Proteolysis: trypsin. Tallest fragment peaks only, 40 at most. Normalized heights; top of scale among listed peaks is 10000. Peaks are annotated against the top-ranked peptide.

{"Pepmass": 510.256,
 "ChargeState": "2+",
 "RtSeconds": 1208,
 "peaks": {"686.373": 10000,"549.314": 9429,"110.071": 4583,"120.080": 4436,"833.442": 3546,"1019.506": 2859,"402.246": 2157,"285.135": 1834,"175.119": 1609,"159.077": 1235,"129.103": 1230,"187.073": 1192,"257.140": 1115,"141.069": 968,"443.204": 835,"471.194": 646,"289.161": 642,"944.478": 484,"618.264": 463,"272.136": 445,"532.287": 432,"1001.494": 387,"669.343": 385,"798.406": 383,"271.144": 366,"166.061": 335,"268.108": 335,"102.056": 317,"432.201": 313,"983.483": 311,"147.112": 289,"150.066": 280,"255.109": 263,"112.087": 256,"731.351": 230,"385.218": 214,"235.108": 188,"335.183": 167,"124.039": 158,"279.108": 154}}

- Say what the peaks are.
  - 686.373: y5
- 549.314: y4
- 110.071: imm H
- 120.080: imm F
- 833.442: y6
- 1019.506: precursor
- 402.246: y3
- 285.135: internal FH
- 175.119: y1
- 159.077: a2
- 187.073: b2
- 257.140: internal FH-28
- 443.204: a4
- 471.194: b4
- 289.161: y2
- 944.478: y7-18
- 618.264: b5
- 272.136: y2-17
- 532.287: y4-17
- 669.343: y5-17
- 102.056: imm E
- 432.201: internal FHF
- 112.087: imm R-17
- 731.351: b6
- 385.218: y3-17

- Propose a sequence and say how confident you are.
  GEFHFLNR (confident, 99%)

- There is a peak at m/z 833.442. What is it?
  You are looking at y6 at m/z 833.442, which corresponds to the last 6 residues (FHFLNR), charge 1+.

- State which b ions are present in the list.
  b2, b4, b5 and b6.